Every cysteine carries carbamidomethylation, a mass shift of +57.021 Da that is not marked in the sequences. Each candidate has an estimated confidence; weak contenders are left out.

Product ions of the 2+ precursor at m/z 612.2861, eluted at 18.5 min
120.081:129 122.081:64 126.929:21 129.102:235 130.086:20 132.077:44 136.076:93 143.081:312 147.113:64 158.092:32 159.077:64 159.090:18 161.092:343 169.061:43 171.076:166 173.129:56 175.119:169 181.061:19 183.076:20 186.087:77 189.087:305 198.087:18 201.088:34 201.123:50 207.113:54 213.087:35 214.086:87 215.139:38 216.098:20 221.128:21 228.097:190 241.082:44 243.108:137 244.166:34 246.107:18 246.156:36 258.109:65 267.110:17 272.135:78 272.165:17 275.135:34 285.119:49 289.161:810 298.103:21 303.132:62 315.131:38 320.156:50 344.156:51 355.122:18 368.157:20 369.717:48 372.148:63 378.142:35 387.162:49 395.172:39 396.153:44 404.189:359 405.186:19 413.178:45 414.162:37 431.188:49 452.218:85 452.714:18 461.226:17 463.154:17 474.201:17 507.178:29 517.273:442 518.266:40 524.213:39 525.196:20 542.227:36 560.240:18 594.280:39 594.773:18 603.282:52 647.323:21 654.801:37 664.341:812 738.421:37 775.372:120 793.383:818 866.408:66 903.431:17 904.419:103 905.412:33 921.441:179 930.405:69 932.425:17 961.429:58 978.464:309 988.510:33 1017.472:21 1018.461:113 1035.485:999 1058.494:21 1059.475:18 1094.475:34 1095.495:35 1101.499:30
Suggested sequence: STGGQEFLDNR (prob. 0.99)
Matched intensity: 75% | Bond coverage: 9 of 10 | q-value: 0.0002 | Order not shown by the fragments: S1-T2
Ion assignments:
120.081  imm(F)
158.092  y1-NH3
159.077  internal-TG
161.092  a2
171.076  b2-H2O
175.119  y1
186.087  internal-GQ
189.087  b2
198.087  internal-TGG-H2O
216.098  internal-TGG
228.097  b3-H2O
243.108  internal-GGQ
246.107  b3
258.109  internal-QE
272.135  y2-NH3
275.135  a4
285.119  b4-H2O
289.161  y2
303.132  b4
315.131  internal-GQE
344.156  internal-TGGQ
387.162  y3-NH3
404.189  y3
413.178  b5-H2O
414.162  b5-NH3
431.188  b5
452.218  y7-H2O^2
452.714  y7-NH3^2
461.226  y7^2
517.273  y4
603.282  precursor-H2O^2
664.341  y5
775.372  y6-H2O
793.383  y6
903.431  y7-H2O
904.419  y7-NH3
921.441  y7
961.429  y8-NH3
978.464  y8
1017.472  y9-H2O
1018.461  y9-NH3
1035.485  y9

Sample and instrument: The protease here was trypsin. Fragmentation was done with HCD.